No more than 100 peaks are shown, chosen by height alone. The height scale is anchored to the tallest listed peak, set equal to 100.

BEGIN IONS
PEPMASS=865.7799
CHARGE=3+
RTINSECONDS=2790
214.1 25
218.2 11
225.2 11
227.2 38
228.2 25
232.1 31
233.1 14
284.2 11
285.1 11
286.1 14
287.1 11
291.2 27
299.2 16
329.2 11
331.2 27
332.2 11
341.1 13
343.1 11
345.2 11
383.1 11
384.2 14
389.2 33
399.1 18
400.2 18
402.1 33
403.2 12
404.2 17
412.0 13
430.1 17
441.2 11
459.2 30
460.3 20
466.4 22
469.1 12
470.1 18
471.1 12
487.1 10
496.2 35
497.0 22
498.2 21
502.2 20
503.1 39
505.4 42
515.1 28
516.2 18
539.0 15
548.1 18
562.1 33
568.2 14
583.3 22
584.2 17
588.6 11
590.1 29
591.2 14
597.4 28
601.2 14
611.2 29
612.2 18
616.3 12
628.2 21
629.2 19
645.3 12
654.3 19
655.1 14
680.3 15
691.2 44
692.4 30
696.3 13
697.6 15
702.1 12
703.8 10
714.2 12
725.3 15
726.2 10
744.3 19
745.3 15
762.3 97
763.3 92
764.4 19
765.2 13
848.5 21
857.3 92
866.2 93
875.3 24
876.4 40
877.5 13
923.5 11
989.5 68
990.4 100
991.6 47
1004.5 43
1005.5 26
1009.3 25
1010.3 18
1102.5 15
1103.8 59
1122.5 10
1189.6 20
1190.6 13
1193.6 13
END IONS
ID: EYHLHDVDIANVNAPYQIVISGK [near certain, 99%]
Modified residues: none
Molecular formula: C117H179N31O36
Monoisotopic mass: 2594.3129 Da
Intensity explained: 27%
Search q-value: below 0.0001
Neutral mass: 2594.318 Da
Stretches of unproven order: E1-H3, L4-H5, D6-D8, N13-A14, P15-Y16, I18-V19, S21-K23
Matched peaks: 291.2 -> y3, 404.2 -> y4, 616.3 -> y6, 744.3 -> y7, 1004.5 -> y9, 1189.6 -> y11, 702.1 -> y13++, 430.1 -> b3, 680.3 -> b5, 1009.3 -> b8, 505.4 -> b8++, 1122.5 -> b9, 562.1 -> b9++, 1193.6 -> b10, 597.4 -> b10++, 654.3 -> b11++, 703.8 -> b12++, 990.4 -> b17++, 876.4 -> b7-H2O, 402.1 -> a3, 503.1 -> y5 or y9++, 877.5 -> b7-H2O iso1, 1005.5 -> y9 iso1, 1010.3 -> b8 iso1, 1190.6 -> y11 iso1

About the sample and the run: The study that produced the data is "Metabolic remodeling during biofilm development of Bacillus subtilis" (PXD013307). Derived from Bacillus subtilis subsp. subtilis NCIB 3610 = ATCC 6051 = DSM 10. Sample details: strain: NCIB 3610; material: pellicle biofilm cells; time: 32 h. The digestion used trypsin. These are HCD spectra. Fragments were measured at unit resolution, so match them within 0.5 m/z.